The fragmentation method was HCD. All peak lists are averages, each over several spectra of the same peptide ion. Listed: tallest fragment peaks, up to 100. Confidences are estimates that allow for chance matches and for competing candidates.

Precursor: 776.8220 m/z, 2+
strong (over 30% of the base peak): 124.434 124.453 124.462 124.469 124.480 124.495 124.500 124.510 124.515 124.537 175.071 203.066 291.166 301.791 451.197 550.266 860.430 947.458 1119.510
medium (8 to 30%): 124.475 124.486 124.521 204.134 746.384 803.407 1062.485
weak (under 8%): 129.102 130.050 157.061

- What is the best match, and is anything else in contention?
  DSCQGDSGGPVVC[+57.0215]SGK (prob. 0.99)

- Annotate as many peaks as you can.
  129.10 y1-H2O
175.07 a2
203.07 b2
204.13 y2
291.17 y3
451.20 y4
550.27 y5
746.38 y7
803.41 y8
860.43 y9
947.46 y10
1062.49 y11
1119.51 y12

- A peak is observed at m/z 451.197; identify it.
  The ion y4 gives the peak at m/z 451.197; it corresponds to the last 4 residues (CSGK), charge 1+.

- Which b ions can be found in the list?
  b2.